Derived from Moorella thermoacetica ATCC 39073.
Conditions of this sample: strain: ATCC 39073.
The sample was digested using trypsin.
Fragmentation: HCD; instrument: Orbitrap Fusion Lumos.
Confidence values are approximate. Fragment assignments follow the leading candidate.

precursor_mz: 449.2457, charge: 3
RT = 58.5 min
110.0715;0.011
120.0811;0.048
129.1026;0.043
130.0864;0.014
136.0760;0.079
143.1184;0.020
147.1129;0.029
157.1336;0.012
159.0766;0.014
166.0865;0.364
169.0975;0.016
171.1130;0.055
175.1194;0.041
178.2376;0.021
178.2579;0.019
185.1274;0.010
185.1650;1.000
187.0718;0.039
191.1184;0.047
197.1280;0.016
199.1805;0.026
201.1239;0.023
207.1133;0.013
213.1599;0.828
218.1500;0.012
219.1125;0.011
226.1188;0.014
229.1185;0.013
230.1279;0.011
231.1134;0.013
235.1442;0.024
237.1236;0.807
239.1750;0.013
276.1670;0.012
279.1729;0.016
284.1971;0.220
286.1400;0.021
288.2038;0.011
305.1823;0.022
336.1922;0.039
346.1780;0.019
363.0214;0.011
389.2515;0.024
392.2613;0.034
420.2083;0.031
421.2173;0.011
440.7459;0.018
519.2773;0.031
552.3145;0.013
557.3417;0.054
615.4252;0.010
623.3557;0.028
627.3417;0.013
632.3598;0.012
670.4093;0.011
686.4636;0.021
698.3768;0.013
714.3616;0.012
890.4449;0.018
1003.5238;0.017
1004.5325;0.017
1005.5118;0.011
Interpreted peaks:
* 147.1129 = y1 +K
* 218.1500 = y2 +A
* 305.1823 = y3 +S
* 420.2083 = y4 +D
* 519.2773 = y5 +V
* 632.3598 = y6 +L
* 890.4449 = y8 +EE
* 1003.5238 = y9 +L
* 714.3616 = b6
* 129.1026 = y1-H2O
* 130.0864 = y1-NH3
* 201.1239 = y2-NH3
* 1004.5325 = y9 M+1
Peptide: VDKLEELVDSAK (0.90)
Modifications: none | Calculated mass: 1344.7137 Da | Error: +1.2 ppm | Backbone bonds with an ion: 8 of 11 | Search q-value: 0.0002